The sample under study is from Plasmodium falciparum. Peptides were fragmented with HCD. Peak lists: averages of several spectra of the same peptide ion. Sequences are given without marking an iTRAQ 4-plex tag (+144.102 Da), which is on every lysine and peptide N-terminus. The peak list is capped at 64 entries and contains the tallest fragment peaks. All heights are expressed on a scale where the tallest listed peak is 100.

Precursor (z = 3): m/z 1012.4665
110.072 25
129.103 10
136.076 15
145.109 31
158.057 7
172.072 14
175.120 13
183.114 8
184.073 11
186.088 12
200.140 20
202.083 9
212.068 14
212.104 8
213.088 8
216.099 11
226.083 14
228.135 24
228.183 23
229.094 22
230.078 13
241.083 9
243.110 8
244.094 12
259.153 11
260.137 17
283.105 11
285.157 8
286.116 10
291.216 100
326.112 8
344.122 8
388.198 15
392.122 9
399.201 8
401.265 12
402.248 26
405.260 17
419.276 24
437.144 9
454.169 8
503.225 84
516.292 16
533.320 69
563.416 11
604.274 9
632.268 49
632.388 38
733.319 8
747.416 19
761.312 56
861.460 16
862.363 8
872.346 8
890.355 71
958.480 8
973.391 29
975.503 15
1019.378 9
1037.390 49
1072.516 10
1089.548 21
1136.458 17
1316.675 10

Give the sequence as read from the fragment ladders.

Precursor m/z 1012.4665, charge 3+, neutral mass 3034.378 Da.

The y-ion series, read from the C-terminus, with a start of 19.018 (water plus a proton):
y1 291.216: +272.198 = K(+144.10)
y2 419.276: +128.060 = Q
y3 533.320: +114.044 = N
y4 632.388: +99.068 = V
y5 747.416: +115.028 = D
y6 861.460: +114.044 = N
y7 975.503: +114.043 = N
y8 1089.548: +114.045 = N
y10 1316.675: +227.127 = perhaps A + R, or L/I + N, or Q + V (order unknown)
MH+ exceeds the last y ion by 1718.71, corresponding to an unresolved gap

b-ion series, N-terminus onward, starting at 1.007 (a proton):
b1 260.137: +259.130 = D with the terminal +144.10
b2 388.198: +128.061 = Q
b3 503.225: +115.027 = D
b4 632.268: +129.043 = E
b5 761.312: +129.044 = E
b6 890.355: +129.043 = E
b7 1037.390: +147.035 = M(+15.99)
b8 1136.458: +99.068 = V

Given the precursor mass, the b ion at 1136.458 and the y ion at 1316.675 break bonds that are 583.26 apart: an unresolved gap

Putting the steps together: DQDEEEM(ox)V<gap 583.26><gap 227.127>NNNDVNQK. This is not a full sequence.

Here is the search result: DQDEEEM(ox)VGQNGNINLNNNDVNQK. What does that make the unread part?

GQNGNI weighs 583.271, for the gap of 583.26.
NL weighs 227.127, for the gap of 227.127.
The whole peptide comes to 3034.378 Da, against 3034.378 measured.

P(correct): 0.99
Explained peaks: 145.109 intact tag, 172.072 int(NG), 186.088 int(GQ), 200.140 int(NI-28), 202.083 int(ND-28), 216.099 int(QD-28), 228.135 int(NI), 229.094 int(NN), 230.078 int(ND), 243.110 int(QN), 244.094 int(QD), 260.137 b1, 285.157 int(VGQ), 286.116 int(NGN), 291.216 y1, 344.122 int(NND), 388.198 b2, 399.201 int(VGQN), 401.265 y2-18, 402.248 y2-17, 419.276 y2, 503.225 b3, 516.292 y3-17, 533.320 y3, 604.274 a4, 632.268 b4, 632.388 y4, 733.319 a5, 747.416 y5, 761.312 b5, 861.460 y6, 862.363 a6, 872.346 b6-18, 890.355 b6, 958.480 y7-17, 973.391 b7-64, 975.503 y7, 1019.378 b7-18, 1037.390 b7, 1072.516 y8-17, 1089.548 y8, 1136.458 b8, 1316.675 y10